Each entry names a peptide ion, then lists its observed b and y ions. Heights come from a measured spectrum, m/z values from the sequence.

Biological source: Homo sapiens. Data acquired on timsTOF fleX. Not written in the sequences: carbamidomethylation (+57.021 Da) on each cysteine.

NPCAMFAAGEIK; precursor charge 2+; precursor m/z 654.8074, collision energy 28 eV
> ion 372.134: 36 b3
> ion 443.171: 26 b4
> ion 574.211: 47 b5
> ion 588.335: 64 y6
> ion 735.404: 35 y7
> ion 792.317: 40 b7
> ion 866.444: 100 y8
> ion 937.481: 56 y9
> ion 1049.418: 18 b10
> ion 1097.512: 38 y10
> ion 1162.502: 36 b11

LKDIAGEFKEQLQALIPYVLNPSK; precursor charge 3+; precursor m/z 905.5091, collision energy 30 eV
> ion 445.241: 64 y4
> ion 541.334: 61 b5
> ion 786.425: 70 b14++
> ion 842.967: 93 b15++
> ion 899.509: 33 b16++
> ion 917.509: 95 y8
> ion 1087.596: 100 y19++

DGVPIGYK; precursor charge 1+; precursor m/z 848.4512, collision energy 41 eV
> ion 367.198: 74 y3
> ion 539.282: 53 b6
> ion 577.334: 100 y5
> ion 676.403: 33 y6
> ion 702.346: 32 b7
> ion 733.424: 11 y7

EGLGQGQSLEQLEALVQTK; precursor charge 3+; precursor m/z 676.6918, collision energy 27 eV
> ion 376.219: 93 y3
> ion 475.287: 38 y4
> ion 588.372: 50 y5
> ion 659.409: 100 y6
> ion 679.880: 56 y12++
> ion 788.451: 49 y7
> ion 836.449: 61 y15++
> ion 870.432: 93 b9
> ion 901.535: 53 y8
> ion 999.474: 78 b10
> ion 1127.533: 30 b11

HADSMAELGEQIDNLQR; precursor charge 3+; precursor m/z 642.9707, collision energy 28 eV
> ion 443.741: 10 y7++
> ion 456.698: 29 b9++
> ion 508.262: 42 y8++
> ion 521.219: 40 b10++
> ion 530.305: 17 y4
> ion 536.773: 77 y9++
> ion 542.203: 33 b5
> ion 585.248: 28 b11++
> ion 593.315: 24 y10++
> ion 613.240: 58 b6
> ion 641.790: 32 b12++
> ion 645.331: 41 y5
> ion 742.282: 100 b7
> ion 756.325: 12 b14++
> ion 758.416: 31 y6
> ion 802.391: 27 y14++
> ion 812.867: 14 b15++
> ion 855.367: 23 b8
> ion 886.474: 5 y7
> ion 912.388: 4 b9
> ion 1015.517: 23 y8
> ion 1041.431: 4 b10
> ion 1072.538: 22 y9
> ion 1169.489: 21 b11
> ion 1185.622: 19 y10

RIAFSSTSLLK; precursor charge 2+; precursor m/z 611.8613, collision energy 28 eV
> ion 260.197: 32 y2
> ion 488.298: 56 b4
> ion 662.362: 28 b6
> ion 735.425: 100 y7
> ion 763.410: 100 b7
> ion 850.442: 54 b8
> ion 953.530: 41 y9
> ion 963.526: 67 b9
> ion 1076.610: 77 b10